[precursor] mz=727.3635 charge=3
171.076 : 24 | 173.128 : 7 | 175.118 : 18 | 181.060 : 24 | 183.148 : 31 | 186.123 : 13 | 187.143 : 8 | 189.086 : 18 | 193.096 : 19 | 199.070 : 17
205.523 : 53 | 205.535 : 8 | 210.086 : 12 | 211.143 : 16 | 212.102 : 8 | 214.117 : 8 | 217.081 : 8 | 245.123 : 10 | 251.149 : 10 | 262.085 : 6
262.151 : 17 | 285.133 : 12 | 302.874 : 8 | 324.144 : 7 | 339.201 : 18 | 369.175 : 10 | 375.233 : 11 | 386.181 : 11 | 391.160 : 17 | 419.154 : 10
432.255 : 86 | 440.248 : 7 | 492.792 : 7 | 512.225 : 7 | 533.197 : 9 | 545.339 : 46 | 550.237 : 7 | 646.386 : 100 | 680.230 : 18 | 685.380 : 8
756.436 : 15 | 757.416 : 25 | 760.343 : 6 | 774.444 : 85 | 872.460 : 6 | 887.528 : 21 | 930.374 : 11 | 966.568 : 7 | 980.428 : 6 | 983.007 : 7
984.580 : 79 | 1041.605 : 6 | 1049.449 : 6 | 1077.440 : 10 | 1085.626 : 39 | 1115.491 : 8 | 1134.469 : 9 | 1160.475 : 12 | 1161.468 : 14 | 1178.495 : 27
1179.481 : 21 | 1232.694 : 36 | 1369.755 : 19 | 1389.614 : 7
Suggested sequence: ESGYNM(+15.99)IHFTPLQTLGLSR (prob. 99%)
Mods: oxidation on M6 | Precursor error: -2.1 ppm | Share of listed intensity explained: 75% | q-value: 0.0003 | Measured neutral mass: 2179.069 Da
Fragment annotation: 175.118 (y1), 262.151 (y2), 375.233 (y3), 432.255 (y4), 545.339 (y5), 646.386 (y6), 774.444 (y7), 887.528 (y8), 984.580 (y9), 492.792 (y9^2+), 1085.626 (y10), 1232.694 (y11), 1369.755 (y12), 685.380 (y12^2+), 872.460 (y15^2+), 217.081 (b2), 245.123 (y2-NH3), 756.436 (y7-H2O), 757.416 (y7-NH3), 966.568 (y9-H2O), 199.070 (b2-H2O), 419.154 (b4-H2O), 533.197 (b5-H2O), 680.230 (b6-H2O), 930.374 (b8-H2O), 1077.440 (b9-H2O), 1178.495 (b10-H2O), 1179.481 (b10-NH3), 1389.614 (b12-NH3), 189.086 (a2), 183.148 (PL-CO internal), 211.143 (PL internal), 251.149 (IH internal), 262.085 (NM(+15.99) internal), 285.133 (HF internal), 339.201 (PLQ internal), 386.181 (HFT internal), 440.248 (TPLQ internal), 512.225 (NM(+15.99)IH internal)

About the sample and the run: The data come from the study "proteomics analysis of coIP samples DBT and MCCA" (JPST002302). organism=Mus musculus. Co-immunoprecipitation proteomics from mouse hearts to examine interaction partners of BCKDH complex component DBT and of MCCA in wild type versus mitolnc-deficient mice. Specific antibody pull-downs are compared with IgG control pull-downs, with three biological replicates per group, each analysed as several runs. The peptides result from digestion with trypsin. Mass spectrometer: Q Exactive. Fragmentation method: HCD.